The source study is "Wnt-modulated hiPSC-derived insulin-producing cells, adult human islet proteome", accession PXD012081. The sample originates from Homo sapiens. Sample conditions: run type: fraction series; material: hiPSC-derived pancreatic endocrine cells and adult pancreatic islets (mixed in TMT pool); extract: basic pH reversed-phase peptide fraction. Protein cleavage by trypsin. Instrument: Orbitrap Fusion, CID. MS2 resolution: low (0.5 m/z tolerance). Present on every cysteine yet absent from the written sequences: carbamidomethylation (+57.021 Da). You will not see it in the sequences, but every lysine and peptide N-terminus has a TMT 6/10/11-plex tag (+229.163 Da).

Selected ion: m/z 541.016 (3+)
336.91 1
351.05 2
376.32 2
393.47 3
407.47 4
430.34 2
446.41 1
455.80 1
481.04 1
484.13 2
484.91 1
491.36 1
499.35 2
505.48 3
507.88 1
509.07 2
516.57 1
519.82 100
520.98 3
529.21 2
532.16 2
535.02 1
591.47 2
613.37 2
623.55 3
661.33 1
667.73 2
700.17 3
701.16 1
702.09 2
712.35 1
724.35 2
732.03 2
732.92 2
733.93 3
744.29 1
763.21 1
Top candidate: KIIM[Oxidation]GLDK 90%
Elemental formula: C65[13C]12H136N13[15N]3O18S | Cleavages seen: 2 of 7 | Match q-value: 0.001 | Protein's organism: Homo sapiens | Observed mass: 1620.026 Da
What each peak is: 376.32 is y1, 407.47 is b3 2+, 623.55 is b7 2+